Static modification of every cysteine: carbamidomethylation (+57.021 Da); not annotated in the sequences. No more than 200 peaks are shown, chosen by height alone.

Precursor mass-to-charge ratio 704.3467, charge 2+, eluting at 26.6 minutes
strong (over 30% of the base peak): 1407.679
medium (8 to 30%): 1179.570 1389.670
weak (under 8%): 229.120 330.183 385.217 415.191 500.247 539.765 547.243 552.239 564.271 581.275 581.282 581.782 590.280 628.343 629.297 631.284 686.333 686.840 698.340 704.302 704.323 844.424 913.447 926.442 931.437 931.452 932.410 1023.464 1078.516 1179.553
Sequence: EVTFSTDKN(deam)HTK
P(correct): 0.99
Explained intensity: 74%
Backbone bonds with an ion: 8 of 11
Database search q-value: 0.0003
Protein: Uncharacterized protein (A0A6M4B7C4)
Peak identities:
229.12 b2
385.22 y3
500.25 y4
539.77 y9 2+
564.27 b5
581.28 y10-H2O 2+
581.78 y10-H2O 2+ isotope
590.28 y10 2+
628.34 y5
631.28 b11 2+
844.42 y7
913.45 y8-H2O
931.45 y8
1023.46 b9
1078.52 y9
1179.57 y10
1407.68 parent

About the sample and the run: The sample was digested using trypsin. The measurements were made on timsTOF HT.